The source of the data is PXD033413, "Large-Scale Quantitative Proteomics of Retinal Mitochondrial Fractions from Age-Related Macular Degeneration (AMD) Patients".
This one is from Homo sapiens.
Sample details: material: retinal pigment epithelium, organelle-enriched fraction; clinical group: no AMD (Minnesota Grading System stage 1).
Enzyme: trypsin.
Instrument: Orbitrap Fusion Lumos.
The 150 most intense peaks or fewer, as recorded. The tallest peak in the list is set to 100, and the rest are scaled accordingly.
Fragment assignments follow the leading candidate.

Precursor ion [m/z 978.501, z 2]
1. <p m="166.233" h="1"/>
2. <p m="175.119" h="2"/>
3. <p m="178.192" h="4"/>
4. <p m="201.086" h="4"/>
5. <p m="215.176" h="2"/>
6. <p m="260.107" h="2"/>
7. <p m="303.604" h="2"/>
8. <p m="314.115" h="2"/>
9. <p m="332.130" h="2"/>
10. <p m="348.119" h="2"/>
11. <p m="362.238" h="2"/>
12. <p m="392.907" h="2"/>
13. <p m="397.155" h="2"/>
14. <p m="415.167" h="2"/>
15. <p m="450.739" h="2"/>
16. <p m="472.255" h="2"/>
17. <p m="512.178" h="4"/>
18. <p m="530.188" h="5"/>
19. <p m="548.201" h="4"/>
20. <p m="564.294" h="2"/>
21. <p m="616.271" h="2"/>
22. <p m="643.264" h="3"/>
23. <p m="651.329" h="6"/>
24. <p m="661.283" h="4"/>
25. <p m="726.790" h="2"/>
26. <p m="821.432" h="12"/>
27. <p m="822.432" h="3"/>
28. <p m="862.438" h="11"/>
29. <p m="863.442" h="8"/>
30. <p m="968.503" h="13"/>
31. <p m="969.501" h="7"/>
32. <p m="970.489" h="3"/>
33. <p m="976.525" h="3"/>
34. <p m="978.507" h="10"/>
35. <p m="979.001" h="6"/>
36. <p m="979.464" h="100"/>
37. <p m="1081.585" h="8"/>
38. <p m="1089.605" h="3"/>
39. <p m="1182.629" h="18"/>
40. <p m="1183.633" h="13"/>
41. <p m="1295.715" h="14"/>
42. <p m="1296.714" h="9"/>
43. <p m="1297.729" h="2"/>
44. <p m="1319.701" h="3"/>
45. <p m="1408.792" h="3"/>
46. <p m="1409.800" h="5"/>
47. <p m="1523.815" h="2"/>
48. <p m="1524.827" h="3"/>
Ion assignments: 201.09 b2, 314.12 b3-H2O, 332.13 b3, 348.12 internal MTD, 362.24 y3, 415.17 b4-H2O, 530.19 b5-H2O, 548.20 b5, 564.29 y5, 651.33 y6, 661.28 b6, 821.43 y8, 822.43 y8 iso1, 968.50 y9, 969.50 y9 iso1, 970.49 b9-H2O, 1081.59 y10, 1182.63 y11, 1183.63 y11 iso1, 1295.72 y12, 1296.71 y12 iso1, 1408.79 y13, 1523.82 y14, 1524.83 y14 iso1
Interpretation: EAMTDIITLFGLSSN(deam)SKK
Confidence in the match: 98%
Modified residues: deamidation on N15 | Formula: C85H142N20O30S | Calculated mass: 1954.9921 Da | Intensity explained: 44% | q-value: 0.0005 | Protein's organism: Homo sapiens | Stretches of unproven order: E1-A2, G11-L12, S14-N15, S16-K18